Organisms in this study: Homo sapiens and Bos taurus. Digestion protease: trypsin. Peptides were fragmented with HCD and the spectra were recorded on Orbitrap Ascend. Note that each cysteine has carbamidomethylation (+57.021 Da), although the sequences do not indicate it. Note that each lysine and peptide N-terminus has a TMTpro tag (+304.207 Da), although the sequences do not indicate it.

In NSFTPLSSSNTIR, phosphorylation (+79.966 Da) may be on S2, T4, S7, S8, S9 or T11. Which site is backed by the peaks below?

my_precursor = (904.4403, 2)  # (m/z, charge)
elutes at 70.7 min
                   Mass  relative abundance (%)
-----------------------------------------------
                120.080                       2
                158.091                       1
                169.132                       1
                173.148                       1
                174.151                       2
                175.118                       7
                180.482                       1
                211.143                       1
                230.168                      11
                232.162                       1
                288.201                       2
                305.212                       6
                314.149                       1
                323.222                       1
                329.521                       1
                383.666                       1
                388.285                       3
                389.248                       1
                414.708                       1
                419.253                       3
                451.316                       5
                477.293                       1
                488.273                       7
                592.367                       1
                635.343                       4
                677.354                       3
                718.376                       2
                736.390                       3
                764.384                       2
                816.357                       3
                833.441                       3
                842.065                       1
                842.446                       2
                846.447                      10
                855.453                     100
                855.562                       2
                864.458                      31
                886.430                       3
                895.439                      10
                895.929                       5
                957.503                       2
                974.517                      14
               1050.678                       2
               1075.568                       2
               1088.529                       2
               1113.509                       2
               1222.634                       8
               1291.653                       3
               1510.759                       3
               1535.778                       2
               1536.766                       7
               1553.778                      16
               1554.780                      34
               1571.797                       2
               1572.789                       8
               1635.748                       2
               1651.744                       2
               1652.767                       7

The modification is placed on S2, which gives NS(ph)FTPLSSSNTIR. Judged by y10 at 1075.568 and y11 at 1222.634, the fit is to S2 and not to T4. When tested against y7 at 764.384, y9 at 974.517 and y11 at 1222.634, the placement at S2 holds and the placement at S7 does not. y6 at 677.354, y9 at 974.517 and y11 at 1222.634 will fit S2 but will not fit S8.

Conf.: firm, 99%
What each peak is: 175.118 is y1, 288.201 is y2, 389.248 is y3, 677.354 is y6, 764.384 is y7, 974.517 is y9, 1075.568 is y10, 1222.634 is y11, 419.253 is b1, 158.091 is y1-NH3, 1291.653 is y12-H3PO4, 488.273 is b2-H3PO4, 635.343 is b3-H3PO4, 736.390 is b4-H3PO4, 816.357 is b4-H2O, 833.441 is b5-H3PO4, 1535.778 is b12-H3PO4, 855.453 is p-H3PO4²⁺, 895.439 is p-H2O²⁺, 895.929 is p-NH3²⁺, 211.143 is int(PL), 120.080 is F immonium, 305.212 is intact tag